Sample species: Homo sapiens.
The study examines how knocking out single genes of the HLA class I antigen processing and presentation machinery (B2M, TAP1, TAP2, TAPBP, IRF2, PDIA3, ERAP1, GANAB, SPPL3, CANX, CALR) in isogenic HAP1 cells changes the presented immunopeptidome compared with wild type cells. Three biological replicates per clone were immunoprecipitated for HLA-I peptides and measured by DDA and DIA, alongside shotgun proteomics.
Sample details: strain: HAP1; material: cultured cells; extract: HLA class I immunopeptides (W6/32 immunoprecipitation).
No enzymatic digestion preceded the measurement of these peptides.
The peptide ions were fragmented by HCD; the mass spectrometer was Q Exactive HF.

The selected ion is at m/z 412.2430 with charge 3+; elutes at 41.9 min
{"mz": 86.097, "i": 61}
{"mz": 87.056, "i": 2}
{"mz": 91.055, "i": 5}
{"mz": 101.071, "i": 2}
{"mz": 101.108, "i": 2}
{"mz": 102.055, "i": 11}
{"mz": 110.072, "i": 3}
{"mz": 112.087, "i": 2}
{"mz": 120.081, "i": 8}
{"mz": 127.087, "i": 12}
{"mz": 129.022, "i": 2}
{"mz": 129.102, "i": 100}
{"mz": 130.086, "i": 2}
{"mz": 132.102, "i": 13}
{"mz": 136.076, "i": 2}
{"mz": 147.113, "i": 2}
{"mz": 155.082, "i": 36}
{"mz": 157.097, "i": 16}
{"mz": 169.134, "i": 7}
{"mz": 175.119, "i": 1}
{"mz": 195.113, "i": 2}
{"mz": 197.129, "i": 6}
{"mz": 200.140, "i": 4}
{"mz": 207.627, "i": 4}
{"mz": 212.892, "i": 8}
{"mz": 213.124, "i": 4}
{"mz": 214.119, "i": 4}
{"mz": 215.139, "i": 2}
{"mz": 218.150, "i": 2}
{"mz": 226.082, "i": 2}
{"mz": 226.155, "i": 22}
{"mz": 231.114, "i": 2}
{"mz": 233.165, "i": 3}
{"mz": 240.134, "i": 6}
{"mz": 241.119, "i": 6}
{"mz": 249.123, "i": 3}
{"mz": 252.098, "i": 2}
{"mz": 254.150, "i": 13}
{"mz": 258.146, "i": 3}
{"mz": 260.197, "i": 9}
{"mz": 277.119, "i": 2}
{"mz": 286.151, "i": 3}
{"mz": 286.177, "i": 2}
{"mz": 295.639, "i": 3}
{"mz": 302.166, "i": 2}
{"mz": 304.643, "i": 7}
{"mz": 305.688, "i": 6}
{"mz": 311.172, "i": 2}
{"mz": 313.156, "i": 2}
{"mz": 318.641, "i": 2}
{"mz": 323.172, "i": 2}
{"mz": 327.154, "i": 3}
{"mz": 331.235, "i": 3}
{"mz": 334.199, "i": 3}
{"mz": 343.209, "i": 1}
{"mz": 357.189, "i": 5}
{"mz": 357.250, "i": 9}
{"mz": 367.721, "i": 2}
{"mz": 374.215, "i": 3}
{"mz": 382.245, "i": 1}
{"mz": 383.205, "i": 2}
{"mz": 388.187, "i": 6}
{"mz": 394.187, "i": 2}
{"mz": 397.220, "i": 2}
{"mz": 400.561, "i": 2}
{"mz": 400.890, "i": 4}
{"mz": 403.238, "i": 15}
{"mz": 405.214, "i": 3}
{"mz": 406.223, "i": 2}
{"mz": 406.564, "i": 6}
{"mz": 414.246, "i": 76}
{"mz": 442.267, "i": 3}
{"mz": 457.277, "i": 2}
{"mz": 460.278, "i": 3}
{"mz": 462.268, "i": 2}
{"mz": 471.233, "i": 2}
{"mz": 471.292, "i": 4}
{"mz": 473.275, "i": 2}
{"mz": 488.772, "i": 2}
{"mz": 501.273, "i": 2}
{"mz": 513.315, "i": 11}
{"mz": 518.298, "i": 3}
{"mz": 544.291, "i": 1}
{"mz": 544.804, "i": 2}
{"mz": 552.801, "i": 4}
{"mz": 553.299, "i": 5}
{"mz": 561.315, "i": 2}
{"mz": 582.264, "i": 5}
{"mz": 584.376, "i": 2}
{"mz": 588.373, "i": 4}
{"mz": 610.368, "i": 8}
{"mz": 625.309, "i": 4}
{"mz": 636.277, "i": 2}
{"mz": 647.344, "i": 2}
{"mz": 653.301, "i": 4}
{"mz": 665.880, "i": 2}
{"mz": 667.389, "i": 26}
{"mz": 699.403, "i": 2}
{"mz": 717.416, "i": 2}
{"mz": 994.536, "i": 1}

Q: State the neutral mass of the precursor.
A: Computed: 1233.707 Da. Method: (m/z − 1.00728) × 3.

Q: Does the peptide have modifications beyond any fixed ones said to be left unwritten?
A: No, there is none to report.

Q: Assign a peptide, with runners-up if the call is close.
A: KEFIEKEAKL (99%)

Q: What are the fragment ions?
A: immonium L/I at 86.097 | y1 at 132.102 | immonium E at 102.055 | y2 at 260.197 | immonium F at 120.081 | b3-NH3 at 388.187 | precursor-NH3+++ at 406.564 | b2-NH3 at 241.119 | b2-H2O at 240.134 | y5 at 588.373 | b4 at 518.298 | b3 at 405.214 | y4-H2O at 442.267 | y3 at 331.235 | y4 at 460.278 | b2 at 258.146 | y6 at 717.416 | int. KEAK at 457.277 | b4-NH3 at 501.273 | b5 at 647.344 | y9-H2O++ at 544.804 | y5-NH3++ at 286.177 | a1 at 101.108 | y6-H2O at 699.403

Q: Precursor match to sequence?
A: The calculated value is m/z 412.2396, and the resulting error is +8.3 ppm.

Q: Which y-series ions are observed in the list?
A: y1, y2, y3, y4, y5 and y6.

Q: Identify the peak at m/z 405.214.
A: m/z 405.214: b3, the first 3 residues (KEF), charge 1+.